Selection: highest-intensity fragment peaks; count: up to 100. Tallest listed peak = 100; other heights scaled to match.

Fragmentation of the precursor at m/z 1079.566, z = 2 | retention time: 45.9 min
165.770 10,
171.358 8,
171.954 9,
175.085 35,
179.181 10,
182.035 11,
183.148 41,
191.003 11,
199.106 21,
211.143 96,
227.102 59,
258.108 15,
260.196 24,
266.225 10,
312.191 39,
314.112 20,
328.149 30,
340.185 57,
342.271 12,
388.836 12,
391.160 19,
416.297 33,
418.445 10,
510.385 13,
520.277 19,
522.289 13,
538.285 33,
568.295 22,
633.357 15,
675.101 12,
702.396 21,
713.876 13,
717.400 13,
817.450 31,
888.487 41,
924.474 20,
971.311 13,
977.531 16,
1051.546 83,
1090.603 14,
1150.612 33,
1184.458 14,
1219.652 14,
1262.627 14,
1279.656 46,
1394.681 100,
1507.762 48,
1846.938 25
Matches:
  [+26.0157]-IATPELIDEVYATANDRIK (0.75)
Labelled peaks:
- y2, 260.20
- y3, 416.30
- y7, 817.45
- y8, 888.49
- y9, 1051.55
- y10, 1150.61
- y11, 1279.66
- y12, 1394.68
- y13, 1507.76
- y16, 1846.94
- b2, 211.14
- b3, 312.19
- b5, 538.29
- y11-NH3, 1262.63
- b5-H2O, 520.28
- b6-H2O, 633.36
- a2, 183.15
- int TP, 199.11
- int PE, 227.10
- int TPE, 328.15
- int PEL, 340.19
- int PELID, 568.30

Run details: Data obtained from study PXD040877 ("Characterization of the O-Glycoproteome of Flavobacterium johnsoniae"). Biological source: Flavobacterium johnsoniae UW101. Sample conditions: strain: UW101; material: soluble fraction; extract: SDS-PAGE gel bands, trypsin digest. Proteins were digested with trypsin. MS instrument: Orbitrap Fusion Lumos.